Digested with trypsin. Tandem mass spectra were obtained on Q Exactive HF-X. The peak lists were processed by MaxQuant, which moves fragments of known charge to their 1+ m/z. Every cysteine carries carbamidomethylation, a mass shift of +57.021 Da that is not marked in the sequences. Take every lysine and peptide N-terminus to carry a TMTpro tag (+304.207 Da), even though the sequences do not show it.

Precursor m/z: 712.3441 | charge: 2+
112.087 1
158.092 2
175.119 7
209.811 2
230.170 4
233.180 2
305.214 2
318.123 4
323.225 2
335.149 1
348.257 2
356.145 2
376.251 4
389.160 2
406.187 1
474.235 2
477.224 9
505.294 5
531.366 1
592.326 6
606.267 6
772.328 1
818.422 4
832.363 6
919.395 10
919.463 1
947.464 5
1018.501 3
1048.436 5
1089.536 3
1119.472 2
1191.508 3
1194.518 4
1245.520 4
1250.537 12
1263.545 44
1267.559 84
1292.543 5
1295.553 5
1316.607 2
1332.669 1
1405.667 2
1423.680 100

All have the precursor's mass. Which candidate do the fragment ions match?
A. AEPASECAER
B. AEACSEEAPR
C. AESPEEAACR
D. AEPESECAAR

C = AESPEEAACR. Looking at matched b and y ions, we get 5 for A, 5 for B, 15 for C and 9 for D.

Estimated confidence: almost certain, 99%
Fragment ions: 175.119 y1; 335.149 y2; 406.187 y3; 477.224 y4; 606.267 y5; 832.363 y7; 919.395 y8; 1048.436 y9; 376.251 b1; 505.294 b2; 592.326 b3; 818.422 b5; 947.464 b6; 1018.501 b7; 1089.536 b8; 158.092 y1-NH3; 318.123 y2-NH3; 389.160 y3-NH3; 348.257 a1; 919.463 a6; 1423.680 prec; 356.145 internal PEE; 112.087 Imm-R-NH3; 305.214 cleaved tag